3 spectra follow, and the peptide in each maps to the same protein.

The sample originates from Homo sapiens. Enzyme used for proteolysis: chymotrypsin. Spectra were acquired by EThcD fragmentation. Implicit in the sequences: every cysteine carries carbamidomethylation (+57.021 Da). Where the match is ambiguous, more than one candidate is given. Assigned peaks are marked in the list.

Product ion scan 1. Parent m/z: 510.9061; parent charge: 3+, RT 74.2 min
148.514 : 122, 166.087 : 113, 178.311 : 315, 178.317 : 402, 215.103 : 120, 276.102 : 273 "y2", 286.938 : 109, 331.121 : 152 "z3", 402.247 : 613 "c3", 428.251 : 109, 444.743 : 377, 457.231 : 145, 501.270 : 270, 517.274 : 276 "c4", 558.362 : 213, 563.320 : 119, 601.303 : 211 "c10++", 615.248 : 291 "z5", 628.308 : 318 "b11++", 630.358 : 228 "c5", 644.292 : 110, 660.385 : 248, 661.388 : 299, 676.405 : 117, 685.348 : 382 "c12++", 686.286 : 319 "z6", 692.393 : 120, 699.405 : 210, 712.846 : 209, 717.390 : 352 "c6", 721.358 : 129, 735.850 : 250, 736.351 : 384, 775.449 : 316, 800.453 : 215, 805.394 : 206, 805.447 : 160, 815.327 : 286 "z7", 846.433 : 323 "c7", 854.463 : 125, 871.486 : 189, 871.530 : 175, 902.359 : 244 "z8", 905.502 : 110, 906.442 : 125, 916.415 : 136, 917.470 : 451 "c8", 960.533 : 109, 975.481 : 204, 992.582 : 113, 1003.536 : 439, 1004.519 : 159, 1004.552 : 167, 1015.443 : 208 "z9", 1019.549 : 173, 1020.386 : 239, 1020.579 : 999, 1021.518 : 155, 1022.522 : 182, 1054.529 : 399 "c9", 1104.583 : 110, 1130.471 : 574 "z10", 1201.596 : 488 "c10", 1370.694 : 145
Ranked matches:
* DLRDLSEAHFAPC	very strong, 99%

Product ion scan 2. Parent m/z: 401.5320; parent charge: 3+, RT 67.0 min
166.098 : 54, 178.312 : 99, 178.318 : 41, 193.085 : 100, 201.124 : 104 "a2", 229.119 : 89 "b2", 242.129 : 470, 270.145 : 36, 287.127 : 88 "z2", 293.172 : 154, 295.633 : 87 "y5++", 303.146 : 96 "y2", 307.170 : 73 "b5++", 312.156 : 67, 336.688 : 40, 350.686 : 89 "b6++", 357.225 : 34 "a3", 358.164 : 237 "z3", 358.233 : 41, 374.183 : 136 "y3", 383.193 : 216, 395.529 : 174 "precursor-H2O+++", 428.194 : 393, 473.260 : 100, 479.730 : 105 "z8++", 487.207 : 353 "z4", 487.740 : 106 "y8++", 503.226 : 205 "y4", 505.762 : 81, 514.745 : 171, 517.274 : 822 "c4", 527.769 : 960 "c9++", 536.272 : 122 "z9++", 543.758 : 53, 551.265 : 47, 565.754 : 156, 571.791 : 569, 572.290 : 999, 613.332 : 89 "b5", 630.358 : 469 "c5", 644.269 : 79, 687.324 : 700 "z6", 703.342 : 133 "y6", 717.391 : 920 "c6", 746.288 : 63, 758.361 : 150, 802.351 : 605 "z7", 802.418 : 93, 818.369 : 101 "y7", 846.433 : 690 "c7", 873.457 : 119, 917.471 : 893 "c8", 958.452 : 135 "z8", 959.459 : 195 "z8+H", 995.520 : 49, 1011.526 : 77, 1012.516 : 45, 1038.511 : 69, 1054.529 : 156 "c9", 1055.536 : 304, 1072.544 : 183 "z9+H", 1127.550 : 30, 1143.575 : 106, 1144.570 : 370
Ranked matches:
* DLRDLSEAHF	very strong, 99%

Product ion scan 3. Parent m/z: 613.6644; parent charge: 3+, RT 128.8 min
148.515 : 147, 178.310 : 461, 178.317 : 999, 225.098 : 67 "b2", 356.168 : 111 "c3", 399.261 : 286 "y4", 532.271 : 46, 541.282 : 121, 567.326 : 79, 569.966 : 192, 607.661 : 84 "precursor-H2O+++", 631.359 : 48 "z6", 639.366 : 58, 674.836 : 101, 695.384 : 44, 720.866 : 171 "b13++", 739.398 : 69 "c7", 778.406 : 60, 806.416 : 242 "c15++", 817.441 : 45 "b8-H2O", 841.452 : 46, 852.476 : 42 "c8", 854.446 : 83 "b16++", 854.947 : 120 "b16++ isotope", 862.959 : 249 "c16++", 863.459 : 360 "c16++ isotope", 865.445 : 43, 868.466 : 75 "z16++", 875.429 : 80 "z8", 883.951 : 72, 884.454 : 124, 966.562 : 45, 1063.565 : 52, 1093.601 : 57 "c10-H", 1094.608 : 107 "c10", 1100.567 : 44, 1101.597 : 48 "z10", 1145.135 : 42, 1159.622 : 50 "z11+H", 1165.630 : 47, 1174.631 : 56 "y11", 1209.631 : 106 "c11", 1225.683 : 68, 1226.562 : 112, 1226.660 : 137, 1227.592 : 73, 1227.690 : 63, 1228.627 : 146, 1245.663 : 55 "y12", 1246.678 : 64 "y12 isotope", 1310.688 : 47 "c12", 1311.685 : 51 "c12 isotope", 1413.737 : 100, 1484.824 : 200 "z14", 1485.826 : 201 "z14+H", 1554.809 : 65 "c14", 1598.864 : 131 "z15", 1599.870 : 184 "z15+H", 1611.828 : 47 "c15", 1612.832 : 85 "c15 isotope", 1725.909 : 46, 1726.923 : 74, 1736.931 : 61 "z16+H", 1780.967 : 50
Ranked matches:
* SHNRVAGLLEDTFPGLL	very strong, 99%

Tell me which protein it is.
Insulin-like growth factor-binding protein complex acid labile subunit (IGFALS, P35858).

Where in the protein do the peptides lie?
SHNRVAGLLEDTFPGLL (274-290), DLRDLSEAHF (593-602), DLRDLSEAHFAPC (593-605).

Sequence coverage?
The peptides cover 30 of the 605 residues, i.e. 5%.